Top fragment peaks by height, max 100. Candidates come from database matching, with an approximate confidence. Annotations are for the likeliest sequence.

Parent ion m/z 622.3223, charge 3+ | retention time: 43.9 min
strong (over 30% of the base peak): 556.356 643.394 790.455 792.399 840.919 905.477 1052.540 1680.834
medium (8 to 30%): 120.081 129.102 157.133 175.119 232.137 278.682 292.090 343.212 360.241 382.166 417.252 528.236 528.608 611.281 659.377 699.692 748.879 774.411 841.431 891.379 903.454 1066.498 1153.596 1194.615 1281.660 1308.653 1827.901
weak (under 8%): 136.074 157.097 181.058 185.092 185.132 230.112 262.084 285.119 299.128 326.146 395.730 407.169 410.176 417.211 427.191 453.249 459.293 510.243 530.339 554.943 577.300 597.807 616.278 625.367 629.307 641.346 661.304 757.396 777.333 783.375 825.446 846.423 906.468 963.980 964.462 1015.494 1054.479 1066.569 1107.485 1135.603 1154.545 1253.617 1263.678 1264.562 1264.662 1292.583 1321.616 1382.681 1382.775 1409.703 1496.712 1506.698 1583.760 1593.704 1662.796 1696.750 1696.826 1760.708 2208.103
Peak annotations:
y1 +R 175.119
y2 +G 232.137
y3 +K 360.241
y5 +PV 556.356
y5++ 278.682
y6 +S 643.394
y7 +F 790.455
y7++ 395.730
y8 +D 905.477
y8++ 453.249
y9 +F 1052.540
y10 +T 1153.596
y10++ 577.300
y11 +Q 1281.660
y12 +T 1382.681
y14++ +GG 748.879
y15 +S 1583.760
y15++ 792.399
y16 +P 1680.834
y16++ 840.919
b2 +AI 185.132
y3-NH3 343.212
y6-H2O 625.367
y10-H2O 1135.603
y15-H2O++ 783.375
y16-H2O 1662.796
b13-NH3 1292.583
a2 157.133
int(PS-CO) 157.097
int(PS) 185.092
int(TQ) 230.112
imm. F 120.081
Proposed sequence: AIPSGGTQTFDFSPVKGR (confidence 99%)
Modifications: none; Elemental formula: C83H129N23O26; Precursor error: -1.5 ppm; Explained intensity: 61%; Bond coverage: 14 of 17; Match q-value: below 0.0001; Residues the ladder does not order: A1-I2, P14-V15

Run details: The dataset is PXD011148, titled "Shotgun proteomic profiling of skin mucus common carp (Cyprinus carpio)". Material from Cyprinus carpio was analysed. Protease used: trypsin. Instrument | TripleTOF 5600.